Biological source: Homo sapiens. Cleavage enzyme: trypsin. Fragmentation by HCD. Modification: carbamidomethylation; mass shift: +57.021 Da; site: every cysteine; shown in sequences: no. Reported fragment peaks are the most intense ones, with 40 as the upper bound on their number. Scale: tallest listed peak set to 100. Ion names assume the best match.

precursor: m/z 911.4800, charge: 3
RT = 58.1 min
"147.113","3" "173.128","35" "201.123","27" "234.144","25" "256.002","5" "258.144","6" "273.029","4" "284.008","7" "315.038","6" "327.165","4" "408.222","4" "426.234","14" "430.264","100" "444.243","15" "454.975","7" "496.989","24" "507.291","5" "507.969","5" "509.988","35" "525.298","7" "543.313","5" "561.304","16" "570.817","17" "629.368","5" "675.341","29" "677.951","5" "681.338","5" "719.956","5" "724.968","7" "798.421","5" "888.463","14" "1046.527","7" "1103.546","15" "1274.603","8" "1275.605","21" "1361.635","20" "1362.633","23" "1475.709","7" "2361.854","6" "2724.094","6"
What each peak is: y1 +K (147.113) | y2 +S (234.144) | y4 +PV (430.264) | y5 +M (561.304) | y6 +N (675.341) | y8 +NV (888.463) | y10 +GT (1046.527) | y11 +G (1103.546) | y13 +GN (1274.603) | y14 +S (1361.635) | b2 +TV (201.123) | b3 +G (258.144) | b5 +SV (444.243) | b6 +V (543.313) | b4-H2O (327.165) | b5-H2O (426.234) | b6-H2O (525.298) | a2 (173.128) | y13 13C (1275.605) | y14 13C (1362.633)
Peptide call: TVGSVVSSVALTGVLSGNGGTNVNMPVSK at M+1
Confidence: possible
Not ruled out: TVGSVVSSVALTGVLSGN(deam)GGTNVNMPVSK (possible)
Protein: YTH domain-containing family protein 1 (YTHDF1, Q9BYJ9) | Measured neutral mass: 2731.418 Da (M+1 peak)